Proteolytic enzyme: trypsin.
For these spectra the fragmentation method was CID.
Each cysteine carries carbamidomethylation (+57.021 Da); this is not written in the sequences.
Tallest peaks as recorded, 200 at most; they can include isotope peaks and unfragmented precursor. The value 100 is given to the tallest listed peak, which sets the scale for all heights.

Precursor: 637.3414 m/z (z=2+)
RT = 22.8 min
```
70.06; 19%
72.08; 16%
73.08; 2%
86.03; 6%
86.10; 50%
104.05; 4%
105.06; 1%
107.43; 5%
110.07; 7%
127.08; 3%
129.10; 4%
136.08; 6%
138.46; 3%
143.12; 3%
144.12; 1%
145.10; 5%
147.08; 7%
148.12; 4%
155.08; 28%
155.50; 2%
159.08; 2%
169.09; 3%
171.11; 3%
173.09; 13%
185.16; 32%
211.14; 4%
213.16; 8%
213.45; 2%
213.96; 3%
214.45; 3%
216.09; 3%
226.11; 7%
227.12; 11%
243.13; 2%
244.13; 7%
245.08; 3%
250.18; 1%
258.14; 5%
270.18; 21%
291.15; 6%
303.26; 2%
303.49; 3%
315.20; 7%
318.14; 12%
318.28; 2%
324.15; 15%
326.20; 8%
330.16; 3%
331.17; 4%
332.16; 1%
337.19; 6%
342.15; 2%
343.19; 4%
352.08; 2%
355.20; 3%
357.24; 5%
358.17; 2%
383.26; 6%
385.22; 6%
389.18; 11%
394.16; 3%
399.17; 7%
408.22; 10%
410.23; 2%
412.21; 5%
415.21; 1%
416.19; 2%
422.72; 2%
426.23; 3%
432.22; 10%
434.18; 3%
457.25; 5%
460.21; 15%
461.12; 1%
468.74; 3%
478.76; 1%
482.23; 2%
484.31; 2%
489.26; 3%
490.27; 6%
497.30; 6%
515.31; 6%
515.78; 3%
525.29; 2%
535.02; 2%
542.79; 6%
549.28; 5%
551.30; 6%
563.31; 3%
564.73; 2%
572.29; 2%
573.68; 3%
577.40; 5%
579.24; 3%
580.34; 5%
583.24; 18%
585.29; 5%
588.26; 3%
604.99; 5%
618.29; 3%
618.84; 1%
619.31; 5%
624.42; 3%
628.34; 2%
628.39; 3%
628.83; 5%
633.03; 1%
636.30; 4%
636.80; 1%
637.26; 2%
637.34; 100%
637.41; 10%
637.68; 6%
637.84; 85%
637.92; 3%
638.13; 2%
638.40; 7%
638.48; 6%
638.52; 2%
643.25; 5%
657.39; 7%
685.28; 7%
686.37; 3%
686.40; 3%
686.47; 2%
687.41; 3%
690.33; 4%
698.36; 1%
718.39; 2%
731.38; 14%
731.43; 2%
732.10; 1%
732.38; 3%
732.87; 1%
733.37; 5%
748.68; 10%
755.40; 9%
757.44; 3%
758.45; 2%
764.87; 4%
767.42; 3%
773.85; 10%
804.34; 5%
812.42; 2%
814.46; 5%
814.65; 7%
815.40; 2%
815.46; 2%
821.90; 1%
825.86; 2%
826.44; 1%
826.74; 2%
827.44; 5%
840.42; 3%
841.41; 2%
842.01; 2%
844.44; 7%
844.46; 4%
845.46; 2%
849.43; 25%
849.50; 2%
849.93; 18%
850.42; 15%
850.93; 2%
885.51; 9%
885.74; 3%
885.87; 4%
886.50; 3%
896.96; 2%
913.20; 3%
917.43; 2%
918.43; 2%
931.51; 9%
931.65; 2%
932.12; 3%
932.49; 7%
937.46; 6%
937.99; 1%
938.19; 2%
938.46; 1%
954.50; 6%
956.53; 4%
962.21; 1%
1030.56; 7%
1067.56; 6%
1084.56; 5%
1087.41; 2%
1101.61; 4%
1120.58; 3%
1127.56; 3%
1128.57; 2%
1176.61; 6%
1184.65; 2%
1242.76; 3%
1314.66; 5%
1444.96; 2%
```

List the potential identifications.
1. ATAVSLLEWQR - 98%

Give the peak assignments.
72.08 (immonium V) | 86.10 (immonium L/I) | 145.10 (a2) | 155.08 (b2-H2O) | 173.09 (b2) | 226.11 (b3-H2O) | 244.13 (b3) | 315.20 (a4) | 343.19 (b4) | 412.21 (b5-H2O) | 457.25 (y7-H2O 2+) | 489.26 (y3) | 515.78 (y8 2+) | 525.29 (b6-H2O) | 542.79 (y9-NH3 2+) | 551.30 (y9 2+) | 618.29 (y4) | 628.34 (precursor-H2O 2+) | 628.83 (precursor-NH3 2+) | 637.34 (precursor 2+) | 637.84 (precursor 2+ isotope) | 731.38 (y5) | 732.38 (y5 isotope) | 767.42 (b8-H2O) | 826.44 (y6-H2O) | 827.44 (y6-NH3) | 844.46 (y6) | 845.46 (y6 isotope) | 931.51 (y7) | 1030.56 (y8) | 1084.56 (y9-NH3) | 1101.61 (y9) | 1184.65 (y10-H2O)

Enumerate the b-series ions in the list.
b2, b3 and b4.

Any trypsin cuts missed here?
No.